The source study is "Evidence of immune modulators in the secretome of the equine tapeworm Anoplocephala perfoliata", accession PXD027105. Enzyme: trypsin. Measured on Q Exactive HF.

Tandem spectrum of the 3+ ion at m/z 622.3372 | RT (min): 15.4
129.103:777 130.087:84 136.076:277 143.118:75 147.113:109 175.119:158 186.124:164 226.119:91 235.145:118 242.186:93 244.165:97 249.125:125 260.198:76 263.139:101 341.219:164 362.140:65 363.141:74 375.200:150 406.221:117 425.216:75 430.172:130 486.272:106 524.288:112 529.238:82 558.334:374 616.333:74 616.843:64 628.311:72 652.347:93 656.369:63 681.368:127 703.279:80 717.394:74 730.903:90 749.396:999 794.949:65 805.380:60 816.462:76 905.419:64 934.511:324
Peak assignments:
175.119: y1 +R
425.216: y3 +SY
524.288: y4 +V
652.347: y5 +Q
749.396: y6 +P
375.200: y6^2
934.511: y8 +GK
616.843: y11^2 +ANI
681.368: y12^2 +E
730.903: y13^2 +V
794.949: y14^2 +K
486.272: b4-H2O
249.125: a2
616.333: prec-H2O^3
186.124: internal-GK
226.119: internal-PQ
136.076: imm(Y)
Possible sequences: {"EFKVEANIGKPQVSYR": "near certain"}
Modifications: none
Molecular formula: C84H133N23O25
Theoretical neutral mass: 1863.9843 Da
Precursor mass error: +2.9 ppm
Matched intensity: 51%
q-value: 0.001
Precursor neutral mass: 1863.990 Da
Residues whose order the peaks leave open: E1-F2, A6-I8, G9-K10, S14-Y15